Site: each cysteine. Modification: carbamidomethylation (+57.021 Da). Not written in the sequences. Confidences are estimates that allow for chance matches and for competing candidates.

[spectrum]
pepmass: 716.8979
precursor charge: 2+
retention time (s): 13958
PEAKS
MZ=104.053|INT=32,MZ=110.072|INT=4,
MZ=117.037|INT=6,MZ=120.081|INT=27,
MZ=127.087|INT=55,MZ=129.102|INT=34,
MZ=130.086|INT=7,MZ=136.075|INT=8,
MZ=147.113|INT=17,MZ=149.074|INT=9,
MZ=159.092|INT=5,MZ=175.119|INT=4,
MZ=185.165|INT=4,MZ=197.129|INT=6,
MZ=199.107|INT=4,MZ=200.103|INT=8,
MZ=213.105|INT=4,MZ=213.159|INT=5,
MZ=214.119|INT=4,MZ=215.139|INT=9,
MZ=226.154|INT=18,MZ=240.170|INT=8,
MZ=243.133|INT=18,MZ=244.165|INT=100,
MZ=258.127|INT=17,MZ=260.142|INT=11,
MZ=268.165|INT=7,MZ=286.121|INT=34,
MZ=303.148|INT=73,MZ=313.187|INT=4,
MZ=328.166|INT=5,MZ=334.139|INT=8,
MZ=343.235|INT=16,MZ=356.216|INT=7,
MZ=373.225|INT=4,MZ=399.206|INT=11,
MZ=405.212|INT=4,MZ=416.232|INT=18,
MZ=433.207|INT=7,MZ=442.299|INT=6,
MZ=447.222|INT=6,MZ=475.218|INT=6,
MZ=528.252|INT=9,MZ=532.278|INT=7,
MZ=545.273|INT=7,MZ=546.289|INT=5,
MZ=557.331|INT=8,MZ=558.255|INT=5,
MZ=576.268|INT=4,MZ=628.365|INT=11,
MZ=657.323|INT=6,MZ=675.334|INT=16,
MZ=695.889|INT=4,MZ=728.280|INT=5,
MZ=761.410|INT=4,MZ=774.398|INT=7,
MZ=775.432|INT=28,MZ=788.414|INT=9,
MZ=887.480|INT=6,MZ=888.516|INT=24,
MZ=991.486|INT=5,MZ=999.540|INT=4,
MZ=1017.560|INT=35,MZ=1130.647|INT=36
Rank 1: (+43.01)-MKIELFADVVPK
Probability: 0.99
Molecular formula: C66H109N15O18S | Theoretical neutral mass: 1431.7796 Da | Bond coverage: 10 of 11 | From protein: Peptidyl-prolyl cis-trans isomerase H (PPIH, O43447) | Location: 27-38 | Taxon: Homo sapiens
Explained peaks: 104.053 (Imm-M) | 120.081 (Imm-F) | 129.102 (y1-H2O) | 130.086 (y1-NH3) | 147.113 (y1) | 197.129 (int(VP)) | 215.139 (int(IE-CO)) | 226.154 (y2-H2O) | 243.133 (int(IE)) | 244.165 (y2) | 286.121 (b2-NH3) | 303.148 (b2) | 334.139 (int(FAD)) | 343.235 (y3) | 356.216 (int(IEL)) | 399.206 (b3-NH3) | 416.232 (b3) | 433.207 (int(FADV)) | 442.299 (y4) | 447.222 (int(LFAD)) | 528.252 (b4-NH3) | 545.273 (b4) | 557.331 (y5) | 628.365 (y6) | 775.432 (y7) | 888.516 (y8) | 991.486 (b8) | 999.540 (y9-H2O) | 1017.560 (y9) | 1130.647 (y10)

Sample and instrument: This one is from Homo sapiens. Sample conditions: strain: LoVo. Proteolysis: trypsin. The method of fragmentation was HCD.